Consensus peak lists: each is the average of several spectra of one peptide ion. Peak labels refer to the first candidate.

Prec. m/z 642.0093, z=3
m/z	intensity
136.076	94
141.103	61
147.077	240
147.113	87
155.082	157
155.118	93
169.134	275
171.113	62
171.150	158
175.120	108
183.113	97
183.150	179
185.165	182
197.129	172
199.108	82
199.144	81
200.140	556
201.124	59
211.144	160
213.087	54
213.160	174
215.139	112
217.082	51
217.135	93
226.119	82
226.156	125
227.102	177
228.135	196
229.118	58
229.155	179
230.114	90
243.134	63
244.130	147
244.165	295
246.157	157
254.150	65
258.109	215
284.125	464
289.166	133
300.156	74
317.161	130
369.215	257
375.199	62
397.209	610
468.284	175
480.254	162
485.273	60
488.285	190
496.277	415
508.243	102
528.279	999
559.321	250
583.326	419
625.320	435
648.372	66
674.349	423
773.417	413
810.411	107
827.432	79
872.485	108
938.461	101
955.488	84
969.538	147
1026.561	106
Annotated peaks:
175.120: y1
185.165: a2
213.160: b2
226.119: internal-AGP
246.157: y2
254.150: internal-GPV
300.156: internal-DAI
375.199: y3
485.273: y9++
488.285: y4
559.321: y5
674.349: y6
773.417: y7
827.432: b9
872.485: y8
938.461: b11-NH3
955.488: b11
969.538: y9
1026.561: y10
Proposed peptides:
1) LVINSGN(+0.98)GAAGPVVDAIEAR | likely, 80%
2) LVIN(+0.98)SGNGAAGPVVDAIEAR | long shot, 15%
The doubt is over which residue is modified.

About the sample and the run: Taxonomy: Escherichia coli. Fragmentation | HCD.